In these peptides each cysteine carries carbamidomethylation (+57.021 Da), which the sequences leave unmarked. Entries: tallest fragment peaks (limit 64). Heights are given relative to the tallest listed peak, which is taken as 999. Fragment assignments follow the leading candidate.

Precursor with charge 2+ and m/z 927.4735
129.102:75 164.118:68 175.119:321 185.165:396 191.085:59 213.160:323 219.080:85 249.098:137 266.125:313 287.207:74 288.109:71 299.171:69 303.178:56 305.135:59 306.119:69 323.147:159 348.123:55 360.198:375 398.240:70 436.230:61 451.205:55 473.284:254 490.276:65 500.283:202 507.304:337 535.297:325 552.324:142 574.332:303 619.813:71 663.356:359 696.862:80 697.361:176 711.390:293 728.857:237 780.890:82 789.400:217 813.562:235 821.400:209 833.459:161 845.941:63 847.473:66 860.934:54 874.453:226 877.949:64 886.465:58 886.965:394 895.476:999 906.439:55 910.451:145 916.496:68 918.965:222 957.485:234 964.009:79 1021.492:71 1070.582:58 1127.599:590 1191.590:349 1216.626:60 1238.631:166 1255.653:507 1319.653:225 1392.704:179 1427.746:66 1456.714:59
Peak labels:
* 175.119 = y1 +R
* 303.178 = y2 +Q
* 360.198 = y3 +G
* 473.284 = y4 +L
* 574.332 = y5 +T
* 711.390 = y6 +H
* 874.453 = y7 +Y
* 1021.492 = y8 +M(+15.99)
* 1191.590 = y10 +GL
* 1319.653 = y11 +Q
* 1456.714 = y12 +H
* 728.857 = y12²⁺
* 821.400 = y14²⁺ +GQ
* 877.949 = y15²⁺ +I
* 213.160 = b2 +VI
* 398.240 = b4 +GQ
* 535.297 = b5 +H
* 663.356 = b6 +Q
* 833.459 = b8 +GL
* 957.485 = y8-CH4SO
* 1070.582 = y9-CH4SO
* 1127.599 = y10-CH4SO
* 1255.653 = y11-CH4SO
* 1392.704 = y12-CH4SO
* 696.862 = y12-CH4SO²⁺
* 789.400 = y14-CH4SO²⁺
* 845.941 = y15-CH4SO²⁺
* 916.496 = b9-CH4SO
* 1216.626 = b11-CH4SO
* 185.165 = a2
* 507.304 = a5
* 895.476 = p-CH4SO²⁺
* 918.965 = p-NH3²⁺
* 266.125 = int(QH)
* 299.171 = int(IGQ)
* 323.147 = int(GQH)
* 436.230 = int(IGQH)
* 451.205 = int(GQHQ)
Top hit: VIGQHQGLM(+15.99)YHTLGQR (99%)
Formula: C80H128N26O23S
Calculated monoisotopic mass: 1852.9366 Da
Error: -2.3 ppm
Intensity explained: 76%
Backbone bonds with an ion: 13 of 15
Organism: Aliivibrio salmonicida
Residues the ladder does not order: G3-Q4, G7-L8

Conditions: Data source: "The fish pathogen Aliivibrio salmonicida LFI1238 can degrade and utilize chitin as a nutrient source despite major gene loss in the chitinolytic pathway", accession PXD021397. In terms of species, the sample is from Aliivibrio salmonicida LFI1238. Sample conditions: strain: LFI1238; medium: minimal medium with 1% beta-chitin as sole carbon source; time: mid-exponential phase. The protein sample was treated with trypsin for digestion. Fragmentation by HCD; spectra measured on Q Exactive.